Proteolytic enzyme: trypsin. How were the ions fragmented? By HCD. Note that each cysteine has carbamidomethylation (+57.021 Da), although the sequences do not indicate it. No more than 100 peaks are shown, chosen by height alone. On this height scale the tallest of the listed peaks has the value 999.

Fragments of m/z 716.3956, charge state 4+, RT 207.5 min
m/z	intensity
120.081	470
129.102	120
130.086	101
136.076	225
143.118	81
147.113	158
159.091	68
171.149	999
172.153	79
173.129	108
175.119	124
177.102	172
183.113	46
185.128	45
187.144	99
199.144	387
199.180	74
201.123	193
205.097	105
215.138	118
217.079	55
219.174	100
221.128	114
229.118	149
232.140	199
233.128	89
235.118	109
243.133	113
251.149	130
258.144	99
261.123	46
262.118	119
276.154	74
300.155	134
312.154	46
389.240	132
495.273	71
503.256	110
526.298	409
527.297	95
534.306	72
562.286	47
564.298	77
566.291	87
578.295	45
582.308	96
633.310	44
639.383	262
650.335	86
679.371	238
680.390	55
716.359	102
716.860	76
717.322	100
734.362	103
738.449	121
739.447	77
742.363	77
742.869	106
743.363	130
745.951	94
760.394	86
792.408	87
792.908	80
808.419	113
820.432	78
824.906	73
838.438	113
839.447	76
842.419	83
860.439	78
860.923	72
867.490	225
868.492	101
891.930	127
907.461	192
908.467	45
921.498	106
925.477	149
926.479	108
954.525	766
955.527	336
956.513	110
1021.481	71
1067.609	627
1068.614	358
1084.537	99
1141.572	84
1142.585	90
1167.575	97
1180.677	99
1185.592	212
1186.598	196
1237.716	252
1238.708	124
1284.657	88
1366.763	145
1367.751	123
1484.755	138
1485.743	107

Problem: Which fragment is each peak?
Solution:
147.11	y1
276.15	y2
389.24	y3
526.30	y4
738.45	y6
867.49	y7
954.53	y8
1067.61	y9
534.31	y9^2
1237.72	y11
1366.76	y12
199.14	b2
129.10	y1-H2O
130.09	y1-NH3
258.14	y2-H2O
171.15	a2
173.13	int. IS-CO
183.11	int. IS-H2O
187.14	int. TL-CO
201.12	int. IS
215.14	int. TL
229.12	int. VE
233.13	int. PY-CO
235.12	int. PH
243.13	int. LE
251.15	int. IH
261.12	int. PY
300.16	int. LEG
495.27	int. LPHF
120.08	immonium F
136.08	immonium Y
172.15	a2 isotope
527.30	y4 isotope
739.45	y6 isotope
868.49	y7 isotope
955.53	y8 isotope
1068.61	y9 isotope

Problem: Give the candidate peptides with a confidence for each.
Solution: VVETLPHFISPYLEGILSQ[Deamidated]VIHLEK
Certainty: almost certain, 99%
Runners-up: -

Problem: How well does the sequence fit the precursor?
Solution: theoretical_mz=716.3967; error=-1.6 ppm.